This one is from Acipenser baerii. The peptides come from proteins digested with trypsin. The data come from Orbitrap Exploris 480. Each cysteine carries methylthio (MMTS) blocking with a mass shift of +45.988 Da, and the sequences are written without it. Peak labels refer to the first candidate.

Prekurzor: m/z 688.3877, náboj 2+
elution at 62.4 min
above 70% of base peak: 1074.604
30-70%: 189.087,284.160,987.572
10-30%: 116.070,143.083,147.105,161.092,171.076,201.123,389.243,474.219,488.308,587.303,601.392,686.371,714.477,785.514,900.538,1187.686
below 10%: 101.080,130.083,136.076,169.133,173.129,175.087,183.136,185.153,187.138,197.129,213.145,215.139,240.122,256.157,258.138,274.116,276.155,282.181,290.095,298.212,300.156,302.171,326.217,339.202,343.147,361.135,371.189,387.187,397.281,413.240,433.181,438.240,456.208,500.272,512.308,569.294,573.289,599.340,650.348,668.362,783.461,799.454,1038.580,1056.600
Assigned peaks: y2 +EK 276.155, y3 +L 389.243, y4 +V 488.308, y5 +L 601.392, y6 +L 714.477, y7 +A 785.514, y8 +D 900.538, y9 +S 987.572, y10 +S 1074.604, y11 +I 1187.686, b2 +ST 189.087, b3 +I 302.171, y10-H2O 1056.600, b2-H2O 171.076, b3-H2O 284.160, b4-H2O 371.189, a2 161.092, int IS-CO 173.129, int TI-H2O 197.129, int IS 201.123, int TI 215.139, int ALL 298.212, int DAL 300.156, int SSDA 361.135, int SDAL 387.187, int ALLV 397.281, int DALL 413.240
Rank 1: STISSDALLVLEK (confidence 99%)
Elemental formula: C60H106N14O22; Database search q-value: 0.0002; Neutral mass: 1374.761 Da